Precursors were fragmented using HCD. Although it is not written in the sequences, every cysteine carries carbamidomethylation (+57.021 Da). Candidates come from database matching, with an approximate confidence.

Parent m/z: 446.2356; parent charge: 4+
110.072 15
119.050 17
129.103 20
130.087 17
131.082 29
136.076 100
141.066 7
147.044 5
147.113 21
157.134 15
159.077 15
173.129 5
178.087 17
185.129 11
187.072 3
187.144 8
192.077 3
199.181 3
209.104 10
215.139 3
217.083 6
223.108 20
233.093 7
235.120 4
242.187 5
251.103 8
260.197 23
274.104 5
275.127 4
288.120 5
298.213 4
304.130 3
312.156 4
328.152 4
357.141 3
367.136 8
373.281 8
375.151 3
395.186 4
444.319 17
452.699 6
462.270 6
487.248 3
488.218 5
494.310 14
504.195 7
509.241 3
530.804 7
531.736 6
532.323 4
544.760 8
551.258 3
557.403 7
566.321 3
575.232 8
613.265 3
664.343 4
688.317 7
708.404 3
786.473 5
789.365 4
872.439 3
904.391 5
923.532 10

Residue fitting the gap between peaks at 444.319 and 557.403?
Subtraction gives 113.084, which matches the residue mass of leucine or isoleucine (L/I) (113.084).

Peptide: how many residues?
It has 16 residues.

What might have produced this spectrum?
YSADTLAHHNDIALLK
Estimated confidence: very strong, 99%

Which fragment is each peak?
147.113 [y(1)+]; 260.197 [y(2)+]; 373.281 [y(3)+]; 187.144 [y(3)++]; 444.319 [y(4)+]; 557.403 [y(5)+]; 786.473 [y(7)+]; 923.532 [y(8)+]; 462.270 [y(8)++]; 530.804 [y(9)++]; 566.321 [y(10)++]; 251.103 [b(2)+]; 613.265 [b(11)++]; 129.103 [y(1)-H2O+]; 130.087 [y(1)-NH3+]; 242.187 [y(2)-H2O+]; 233.093 [b(2)-H2O+]; 304.130 [b(3)-H2O+]; 223.108 [a(2)+]; 131.082 [internal-SA-CO]; 141.066 [internal-SA-H2O]; 157.134 [internal-LA-CO]; 159.077 [internal-SA]; 185.129 [internal-LA]; 187.072 [internal-AD]; 209.104 [internal-AH]; 215.139 [internal-TL]; 217.083 [internal-DT]; 274.104 [internal-SAD]; 275.127 [internal-HH]; 288.120 [internal-ADT]; 298.213 [internal-IAL]; 367.136 [internal-HND]; 375.151 [internal-SADT]; 504.195 [internal-HHND]; 110.072 [immonium H]; 136.076 [immonium Y]